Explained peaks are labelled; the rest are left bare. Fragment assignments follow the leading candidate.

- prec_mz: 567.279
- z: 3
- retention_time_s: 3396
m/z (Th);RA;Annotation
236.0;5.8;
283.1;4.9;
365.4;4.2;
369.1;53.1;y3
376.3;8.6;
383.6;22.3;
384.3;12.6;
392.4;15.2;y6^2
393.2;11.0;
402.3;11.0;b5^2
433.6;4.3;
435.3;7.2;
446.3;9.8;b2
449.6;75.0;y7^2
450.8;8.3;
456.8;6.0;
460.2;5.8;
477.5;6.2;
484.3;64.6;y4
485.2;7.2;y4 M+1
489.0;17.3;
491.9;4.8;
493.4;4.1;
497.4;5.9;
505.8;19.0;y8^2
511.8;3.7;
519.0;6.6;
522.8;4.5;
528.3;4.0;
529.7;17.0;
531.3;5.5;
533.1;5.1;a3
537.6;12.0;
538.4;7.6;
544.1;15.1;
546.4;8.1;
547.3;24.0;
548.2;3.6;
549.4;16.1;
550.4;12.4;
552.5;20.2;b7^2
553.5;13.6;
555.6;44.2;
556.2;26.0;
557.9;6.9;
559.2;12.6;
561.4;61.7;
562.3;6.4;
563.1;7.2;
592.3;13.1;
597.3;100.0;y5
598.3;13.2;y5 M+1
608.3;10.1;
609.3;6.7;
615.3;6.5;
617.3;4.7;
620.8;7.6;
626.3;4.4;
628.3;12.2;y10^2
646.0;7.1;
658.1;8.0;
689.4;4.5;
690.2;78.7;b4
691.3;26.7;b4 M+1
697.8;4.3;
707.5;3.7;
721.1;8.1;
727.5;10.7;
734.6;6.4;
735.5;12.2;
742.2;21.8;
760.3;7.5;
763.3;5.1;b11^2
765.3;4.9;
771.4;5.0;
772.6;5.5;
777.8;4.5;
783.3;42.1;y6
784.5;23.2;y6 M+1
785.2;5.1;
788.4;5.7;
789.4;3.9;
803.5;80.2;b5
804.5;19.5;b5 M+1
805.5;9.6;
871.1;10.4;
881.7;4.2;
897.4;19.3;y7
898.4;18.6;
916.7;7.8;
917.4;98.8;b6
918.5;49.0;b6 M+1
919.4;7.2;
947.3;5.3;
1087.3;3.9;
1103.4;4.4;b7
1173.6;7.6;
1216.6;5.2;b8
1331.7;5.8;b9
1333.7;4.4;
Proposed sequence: [TMT6plex]-TDDELNWLDHGR
Reliability: 0.99
Calculated mass: 1698.8165 Da | Matched intensity: 55% | Backbone bonds with an ion: 8 of 11 | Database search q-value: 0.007 | From protein: Talin-1 (TLN1, Q9Y490) | Residues: 167-178 | Termini: one end was not made by the enzyme | Order not fixed by the main ion series: T1-D2, D3-E4, H10-G11

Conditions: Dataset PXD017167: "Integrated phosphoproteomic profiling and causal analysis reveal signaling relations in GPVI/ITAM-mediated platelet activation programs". Sample origin: Homo sapiens. Sample conditions: material: washed platelets; clinical group: healthy; extract: phosphotyrosine immunoaffinity enriched peptides. Cleavage enzyme: trypsin. Fragmentation by CID; spectra measured on Orbitrap Fusion ETD. MS2 resolution: low (0.5 m/z tolerance).